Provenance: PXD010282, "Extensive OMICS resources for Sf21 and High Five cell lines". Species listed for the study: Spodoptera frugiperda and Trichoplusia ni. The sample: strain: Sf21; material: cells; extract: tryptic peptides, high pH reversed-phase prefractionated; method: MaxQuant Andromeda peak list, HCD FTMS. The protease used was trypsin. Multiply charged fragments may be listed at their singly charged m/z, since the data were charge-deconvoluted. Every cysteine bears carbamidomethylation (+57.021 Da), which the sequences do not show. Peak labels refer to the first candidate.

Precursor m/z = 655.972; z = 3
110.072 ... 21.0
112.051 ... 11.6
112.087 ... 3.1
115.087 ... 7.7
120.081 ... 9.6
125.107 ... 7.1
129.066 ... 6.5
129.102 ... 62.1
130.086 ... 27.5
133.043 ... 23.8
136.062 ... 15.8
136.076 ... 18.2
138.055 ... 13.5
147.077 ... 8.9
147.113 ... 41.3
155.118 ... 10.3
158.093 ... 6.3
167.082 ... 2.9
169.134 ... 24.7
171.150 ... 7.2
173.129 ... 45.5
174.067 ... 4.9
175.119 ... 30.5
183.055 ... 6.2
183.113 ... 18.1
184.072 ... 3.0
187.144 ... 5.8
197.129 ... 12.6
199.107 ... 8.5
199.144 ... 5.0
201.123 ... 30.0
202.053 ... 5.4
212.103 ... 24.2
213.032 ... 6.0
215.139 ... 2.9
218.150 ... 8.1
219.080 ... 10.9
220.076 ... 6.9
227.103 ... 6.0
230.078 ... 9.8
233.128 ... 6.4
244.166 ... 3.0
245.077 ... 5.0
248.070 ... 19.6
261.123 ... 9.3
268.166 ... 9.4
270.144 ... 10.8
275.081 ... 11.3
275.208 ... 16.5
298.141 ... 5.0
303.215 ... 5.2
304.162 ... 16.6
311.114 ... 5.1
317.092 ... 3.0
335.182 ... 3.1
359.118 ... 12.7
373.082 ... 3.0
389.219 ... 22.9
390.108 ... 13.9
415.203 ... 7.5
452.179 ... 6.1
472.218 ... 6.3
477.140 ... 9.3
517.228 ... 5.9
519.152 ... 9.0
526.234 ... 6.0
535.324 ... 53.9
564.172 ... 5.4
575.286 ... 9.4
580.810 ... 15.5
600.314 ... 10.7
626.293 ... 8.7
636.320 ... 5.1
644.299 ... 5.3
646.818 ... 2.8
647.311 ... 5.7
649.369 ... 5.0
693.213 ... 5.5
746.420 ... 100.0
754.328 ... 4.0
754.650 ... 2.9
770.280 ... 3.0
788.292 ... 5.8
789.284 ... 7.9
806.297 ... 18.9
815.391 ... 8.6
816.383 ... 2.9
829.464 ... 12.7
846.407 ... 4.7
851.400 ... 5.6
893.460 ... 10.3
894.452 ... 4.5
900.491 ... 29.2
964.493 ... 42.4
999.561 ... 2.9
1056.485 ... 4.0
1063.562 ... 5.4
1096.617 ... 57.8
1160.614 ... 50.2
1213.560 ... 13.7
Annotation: 147.113 (y1 +K), 275.208 (y2 +K), 535.324 (y4 +PY), 268.166 (y4(2+)), 649.369 (y5 +N), 746.420 (y6 +P), 893.460 (y7 +M[+15.9949]), 964.493 (y8 +A), 1063.562 (y9 +V), 1160.614 (y10 +P), 580.810 (y10(2+)), 201.123 (b2 +LS), 806.297 (b7), 129.102 (y1-H2O), 130.086 (y1-NH3), 900.491 (y8-CH4SO), 999.561 (y9-CH4SO), 1096.617 (y10-CH4SO), 636.320 (y11-H2O(2+)), 183.113 (b2-H2O), 270.144 (b3-H2O), 788.292 (b7-H2O), 173.129 (a2), 169.134 (PV-CO internal), 197.129 (PV internal), 199.107 (EP-CO internal), 212.103 (PN internal), 219.080 (AM[+15.9949] internal), 220.076 (SC-CO internal), 227.103 (EP internal), 230.078 (ND internal), 233.128 (PY-CO internal), 245.077 (DE internal), 248.070 (SC internal), 261.123 (PY internal), 275.081 (CN internal), 359.118 (NDE internal), 389.219 (PYK internal), 390.108 (CND internal), 415.203 (PVAM[+15.9949] internal), 472.218 (PNPY internal), 477.140 (SCND internal), 519.152 (CNDE internal), 600.314 (PNPYK internal), 626.293 (PVAM[+15.9949]PN internal), 133.043 (immonium C(cam)), 136.076 (immonium Y)
Match: LSSCNDEPVAM[+15.9949]PNPYKK
Assignment confidence: very strong, 99%
PTMs: oxidation on M11
Elemental formula: C83H132N22O29S2
Theoretical neutral mass: 1964.8972 Da
Cleavages seen: 10 of 16
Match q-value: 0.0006
Protein: SFRICE_000386 (SFRICE_000386, A0A2H1VH95)
Protein's organism: Spodoptera frugiperda
Observed mass: 1964.894 Da
Order not shown by the fragments: L1-S2, S3-E7, P14-Y15